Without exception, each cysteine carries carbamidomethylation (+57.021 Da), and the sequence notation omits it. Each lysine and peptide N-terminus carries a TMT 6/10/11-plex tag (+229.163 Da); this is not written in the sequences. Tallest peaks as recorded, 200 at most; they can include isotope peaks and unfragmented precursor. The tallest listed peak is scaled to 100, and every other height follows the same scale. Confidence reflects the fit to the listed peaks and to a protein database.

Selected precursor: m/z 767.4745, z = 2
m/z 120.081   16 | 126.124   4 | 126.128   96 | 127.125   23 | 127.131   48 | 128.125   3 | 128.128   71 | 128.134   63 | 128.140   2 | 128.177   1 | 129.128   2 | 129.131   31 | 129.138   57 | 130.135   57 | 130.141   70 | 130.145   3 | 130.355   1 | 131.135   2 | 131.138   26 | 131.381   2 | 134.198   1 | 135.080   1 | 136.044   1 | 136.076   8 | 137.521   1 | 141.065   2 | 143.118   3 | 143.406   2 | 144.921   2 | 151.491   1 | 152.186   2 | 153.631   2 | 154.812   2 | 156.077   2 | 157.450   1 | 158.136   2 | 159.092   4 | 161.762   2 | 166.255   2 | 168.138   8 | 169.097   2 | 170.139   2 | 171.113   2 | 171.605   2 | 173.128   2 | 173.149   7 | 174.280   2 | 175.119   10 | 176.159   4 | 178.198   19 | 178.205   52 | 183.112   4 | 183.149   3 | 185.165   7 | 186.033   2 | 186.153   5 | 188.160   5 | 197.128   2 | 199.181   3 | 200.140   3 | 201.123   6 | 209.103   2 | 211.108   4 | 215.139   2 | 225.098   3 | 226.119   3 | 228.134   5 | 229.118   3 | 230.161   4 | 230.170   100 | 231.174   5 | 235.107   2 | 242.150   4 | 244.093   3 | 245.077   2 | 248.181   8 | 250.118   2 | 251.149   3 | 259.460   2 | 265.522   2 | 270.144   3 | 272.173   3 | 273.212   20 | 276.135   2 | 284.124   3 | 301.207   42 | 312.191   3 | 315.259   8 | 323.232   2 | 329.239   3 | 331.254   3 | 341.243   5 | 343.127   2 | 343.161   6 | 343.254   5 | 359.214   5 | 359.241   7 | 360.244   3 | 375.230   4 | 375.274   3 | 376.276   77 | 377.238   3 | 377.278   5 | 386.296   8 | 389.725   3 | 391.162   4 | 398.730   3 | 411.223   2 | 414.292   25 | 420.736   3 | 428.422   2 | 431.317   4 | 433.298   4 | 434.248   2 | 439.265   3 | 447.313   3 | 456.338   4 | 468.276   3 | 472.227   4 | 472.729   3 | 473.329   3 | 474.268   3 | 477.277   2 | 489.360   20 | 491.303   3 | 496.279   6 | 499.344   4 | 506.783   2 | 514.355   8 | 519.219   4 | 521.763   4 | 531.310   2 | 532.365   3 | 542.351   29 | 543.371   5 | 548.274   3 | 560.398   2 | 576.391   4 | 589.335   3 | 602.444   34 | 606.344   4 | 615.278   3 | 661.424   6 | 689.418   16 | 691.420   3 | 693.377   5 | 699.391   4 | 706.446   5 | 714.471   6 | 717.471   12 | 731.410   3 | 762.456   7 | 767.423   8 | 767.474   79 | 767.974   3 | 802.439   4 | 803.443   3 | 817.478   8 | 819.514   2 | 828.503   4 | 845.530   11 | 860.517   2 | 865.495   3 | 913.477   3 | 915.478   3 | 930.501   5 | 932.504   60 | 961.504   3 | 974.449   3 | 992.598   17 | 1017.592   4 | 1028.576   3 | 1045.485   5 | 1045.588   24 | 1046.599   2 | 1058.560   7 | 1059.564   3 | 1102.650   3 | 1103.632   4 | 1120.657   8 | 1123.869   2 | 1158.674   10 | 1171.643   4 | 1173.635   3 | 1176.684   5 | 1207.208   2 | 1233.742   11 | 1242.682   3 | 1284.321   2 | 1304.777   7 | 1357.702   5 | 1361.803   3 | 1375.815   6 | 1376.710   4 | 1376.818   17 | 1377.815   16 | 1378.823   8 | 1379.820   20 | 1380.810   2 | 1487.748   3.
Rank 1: ALQFQDLIK
Probability: 0.99
Other contenders: n/a
Mods: only the fixed ones | Elemental formula: C66[13C]8H122N14[15N]2O18 | Matched intensity: 68% | Protein match: Immunity-related GTPase family M protein 3 (Igtp, Q9DCE9) | Location: 345-353 | Measured neutral mass: 1532.934 Da
Fragment ions: 120.081: immonium F | 126.124: reporter | 126.128: reporter | 127.125: reporter | 127.131: reporter | 128.125: reporter | 128.128: reporter | 128.134: reporter | 128.140: reporter | 129.128: reporter | 129.131: reporter | 129.138: reporter | 130.135: reporter | 130.141: reporter | 130.145: reporter | 131.135: reporter | 131.138: reporter | 201.123: int(DL-CO) | 229.118: int(DL) | 230.170: tag ion | 231.174: tag ion isotope | 242.150: int(LQ) | 244.093: int(QD) | 273.212: a1 | 276.135: int(QF) | 301.207: b1 | 359.241: y4²⁺ | 376.276: y1 | 377.278: y1 isotope | 386.296: a2 | 391.162: int(FQD) | 414.292: b2 | 489.360: y2 | 514.355: a3 | 519.219: int(QFQD) | 542.351: b3 | 602.444: y3 | 661.424: a4 | 689.418: b4 | 717.471: y4 | 767.474: prec²⁺ | 767.974: prec²⁺ isotope | 817.478: b5 | 828.503: y5-NH3 | 845.530: y5 | 915.478: b6-NH3 | 932.504: b6 | 992.598: y6 | 1017.592: a7 | 1045.588: b7 | 1046.599: b7 isotope | 1102.650: y7-H2O | 1103.632: y7-NH3 | 1120.657: y7 | 1158.674: b8 | 1233.742: y8

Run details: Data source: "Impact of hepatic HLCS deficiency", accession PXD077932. The sample analysed here came from Mus musculus. Conditions of this sample: run type: fraction series; material: liver; genotype: Hlcs floxed; time: 24 h fasted; tmt mix: eGFP-injected control and iCre-injected Hlcs liver knockout; fraction: 12. Digestion was done with trypsin. Data were collected with HCD fragmentation on Orbitrap Fusion Lumos.